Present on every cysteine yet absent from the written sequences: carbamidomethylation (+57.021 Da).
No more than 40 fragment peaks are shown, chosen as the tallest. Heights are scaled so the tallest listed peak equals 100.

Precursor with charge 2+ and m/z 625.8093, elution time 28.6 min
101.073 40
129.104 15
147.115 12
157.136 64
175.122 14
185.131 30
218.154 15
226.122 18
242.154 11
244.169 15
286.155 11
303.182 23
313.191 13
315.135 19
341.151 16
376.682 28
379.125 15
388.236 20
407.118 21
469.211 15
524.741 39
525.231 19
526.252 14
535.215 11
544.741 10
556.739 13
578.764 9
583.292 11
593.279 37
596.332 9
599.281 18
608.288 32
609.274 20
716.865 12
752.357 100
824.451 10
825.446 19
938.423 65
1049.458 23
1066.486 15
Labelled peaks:
m/z 101.073: immonium Q
m/z 129.104: y1-H2O
m/z 147.115: y1
m/z 157.136: a2
m/z 185.131: b2
m/z 218.154: y2
m/z 242.154: LQ internal
m/z 313.191: b3
m/z 315.135: QGE internal
m/z 376.682: y6++
m/z 524.741: y9-H2O++
m/z 525.231: y9-NH3++
m/z 535.215: EP(+15.99)EY internal
m/z 752.357: y6
m/z 938.423: y8
m/z 1049.458: y9-NH3
m/z 1066.486: y9
Peptide call: ALQGEP(+15.99)EYEAK
Conf.: 50%
Other contenders: nothing close
Measured neutral mass: 1249.604 Da

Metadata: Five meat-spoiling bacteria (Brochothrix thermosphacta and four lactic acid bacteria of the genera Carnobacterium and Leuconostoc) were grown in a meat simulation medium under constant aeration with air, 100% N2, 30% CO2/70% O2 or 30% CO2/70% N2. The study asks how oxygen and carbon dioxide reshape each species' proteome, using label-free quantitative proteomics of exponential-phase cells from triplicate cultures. Conditions of this sample: material: bacterial cells; medium: meat simulation medium; time: exponential growth phase. The enzyme used for digestion was trypsin. Spectra were acquired by HCD fragmentation; the instrument was Q Exactive HF-X.